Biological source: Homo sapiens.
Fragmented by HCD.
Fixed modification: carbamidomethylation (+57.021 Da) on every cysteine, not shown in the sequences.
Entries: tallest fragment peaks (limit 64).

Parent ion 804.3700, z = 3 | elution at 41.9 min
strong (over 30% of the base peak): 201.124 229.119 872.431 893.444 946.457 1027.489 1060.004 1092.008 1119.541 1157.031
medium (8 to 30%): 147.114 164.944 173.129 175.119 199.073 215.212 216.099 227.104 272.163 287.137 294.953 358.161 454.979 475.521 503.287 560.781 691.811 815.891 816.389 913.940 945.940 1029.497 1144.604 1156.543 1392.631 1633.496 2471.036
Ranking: {"VEEYM(ox)IERPEPEFQDLNEK": 0.90}
Elemental formula: C105H159N25O38S
Calculated mass: 2410.0999 Da
Cleavages seen: 10 of 18
Protein: Programmed cell death protein 10 (PDCD10, Q9BUL8)
Location: 88-106
Ions assigned: 147.11 y1; 201.12 a2; 227.10 int. PE; 229.12 b2; 358.16 b3; 503.29 y4; 815.89 y13^2+; 816.39 y13^2+ isotope; 872.43 y14^2+; 893.44 y7; 945.94 y15^2+; 1027.49 y16^2+; 1060.00 y17-CH4SO^2+; 1092.01 y17^2+; 1119.54 y9; 1156.54 y18^2+